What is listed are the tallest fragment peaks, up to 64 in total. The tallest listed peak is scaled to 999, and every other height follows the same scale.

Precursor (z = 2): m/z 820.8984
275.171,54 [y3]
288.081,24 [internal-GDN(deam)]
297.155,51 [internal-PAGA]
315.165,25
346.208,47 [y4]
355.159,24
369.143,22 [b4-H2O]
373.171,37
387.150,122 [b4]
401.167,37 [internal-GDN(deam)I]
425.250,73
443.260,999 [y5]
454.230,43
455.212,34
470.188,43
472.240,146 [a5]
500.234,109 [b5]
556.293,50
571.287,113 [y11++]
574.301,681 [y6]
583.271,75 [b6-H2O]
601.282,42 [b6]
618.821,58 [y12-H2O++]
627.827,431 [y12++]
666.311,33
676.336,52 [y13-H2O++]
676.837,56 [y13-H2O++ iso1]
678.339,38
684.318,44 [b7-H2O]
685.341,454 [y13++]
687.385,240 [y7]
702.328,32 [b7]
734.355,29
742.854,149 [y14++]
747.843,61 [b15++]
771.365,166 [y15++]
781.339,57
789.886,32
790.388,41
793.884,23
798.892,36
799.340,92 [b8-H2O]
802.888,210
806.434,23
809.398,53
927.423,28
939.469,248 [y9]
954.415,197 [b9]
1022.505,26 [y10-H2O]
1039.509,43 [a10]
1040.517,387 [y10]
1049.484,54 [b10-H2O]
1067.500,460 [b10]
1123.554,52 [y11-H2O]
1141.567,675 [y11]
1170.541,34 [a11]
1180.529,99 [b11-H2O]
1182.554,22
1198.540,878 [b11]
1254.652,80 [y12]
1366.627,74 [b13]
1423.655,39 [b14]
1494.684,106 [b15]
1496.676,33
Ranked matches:
#1 VGDN(deam)ITTDHIMPAGAK - 0.99
Mods: deamidation on N4; Calculated mass: 1639.7876 Da; Share of listed intensity explained: 89%; Residues the ladder does not order: D8-H9

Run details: The peptides result from digestion with trypsin. Which instrument and fragmentation? LTQ Orbitrap Velos and CID.